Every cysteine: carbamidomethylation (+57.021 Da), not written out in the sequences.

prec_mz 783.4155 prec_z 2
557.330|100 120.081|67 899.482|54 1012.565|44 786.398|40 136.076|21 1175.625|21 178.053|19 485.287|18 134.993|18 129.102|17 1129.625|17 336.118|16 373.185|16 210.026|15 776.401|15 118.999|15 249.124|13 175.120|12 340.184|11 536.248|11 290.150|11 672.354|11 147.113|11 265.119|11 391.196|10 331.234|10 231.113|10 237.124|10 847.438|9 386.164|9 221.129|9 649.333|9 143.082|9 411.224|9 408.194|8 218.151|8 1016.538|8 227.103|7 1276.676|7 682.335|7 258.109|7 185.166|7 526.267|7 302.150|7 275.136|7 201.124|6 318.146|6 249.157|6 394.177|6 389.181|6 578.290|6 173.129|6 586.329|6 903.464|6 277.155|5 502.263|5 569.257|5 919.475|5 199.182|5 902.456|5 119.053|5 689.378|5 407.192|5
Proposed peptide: AAFTYLINDPELAK - 0.99
Modifications: none
Molecular formula: C73H112N16O22
Monoisotopic mass: 1564.8137 Da
Protein match: Mitochondrial escape protein 2 (YME2, P32843)
Residues: 770-783
Organism: Saccharomyces cerevisiae
Observed mass: 1564.816 Da
Ions assigned: y1 at 147.113 | y2 at 218.151 | y3 at 331.234 | y5 at 557.330 | y6 at 672.354 | y7 at 786.398 | y8 at 899.482 | y9 at 1012.565 | y10 at 1175.625 | y11 at 1276.676 | b2 at 143.082 | b3 at 290.150 | b4 at 391.196 | y1-18 at 129.102 | y2-17 at 201.124 | b4-18 at 373.185 | b5-18 at 536.248 | b6-18 at 649.333 | int. FT-28 at 221.129 | int. PE at 227.103 | int. FT-18 at 231.113 | int. TY-28 at 237.124 | int. FT at 249.124 | int. YL-28 at 249.157 | int. TY at 265.119 | int. YL at 277.155 | int. PEL at 340.184 | int. PELA at 411.224 | imm F at 120.081 | imm Y at 136.076

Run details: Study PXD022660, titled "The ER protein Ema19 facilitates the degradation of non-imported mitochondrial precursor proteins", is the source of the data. Species listed for the study: Chlamydomonas reinhardtii and Saccharomyces cerevisiae. Experimental condition: material: cell lysate; medium: full medium with 2% glucose; extract: GFP-Trap co-immunoprecipitation, on-bead tryptic digest. Proteins were proteolysed with trypsin. Instrument for these spectra: Q Exactive HF. Peaks come from MaxQuant's processed lists, in which most multiply charged fragments are given as 1+.